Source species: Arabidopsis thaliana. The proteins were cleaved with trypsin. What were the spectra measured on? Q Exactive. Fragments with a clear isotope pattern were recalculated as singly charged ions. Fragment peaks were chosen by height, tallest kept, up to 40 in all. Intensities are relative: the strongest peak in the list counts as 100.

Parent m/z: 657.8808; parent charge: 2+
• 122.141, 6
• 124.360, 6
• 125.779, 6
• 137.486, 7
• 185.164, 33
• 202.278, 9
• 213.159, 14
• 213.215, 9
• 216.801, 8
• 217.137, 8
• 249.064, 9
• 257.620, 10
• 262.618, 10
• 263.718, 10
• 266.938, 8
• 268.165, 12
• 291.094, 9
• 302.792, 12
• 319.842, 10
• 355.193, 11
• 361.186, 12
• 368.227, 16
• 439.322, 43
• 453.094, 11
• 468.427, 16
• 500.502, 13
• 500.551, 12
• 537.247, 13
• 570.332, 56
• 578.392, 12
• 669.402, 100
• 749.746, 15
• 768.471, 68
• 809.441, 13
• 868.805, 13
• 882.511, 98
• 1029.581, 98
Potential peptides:
1) ATLFNVVGQPLR: 90%
Precursor mass error: +1.1 ppm
Share of listed intensity explained: 57%
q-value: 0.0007
Precursor neutral mass: 1313.747 Da
Residues the ladder does not order: A1-L3, G8-R12
Peak annotations:
* 268.165 = b3-H2O
* 361.186 = int. FNV
* 368.227 = y3-NH3
* 570.332 = y5
* 669.402 = y6
* 768.471 = y7
* 882.511 = y8
* 1029.581 = y9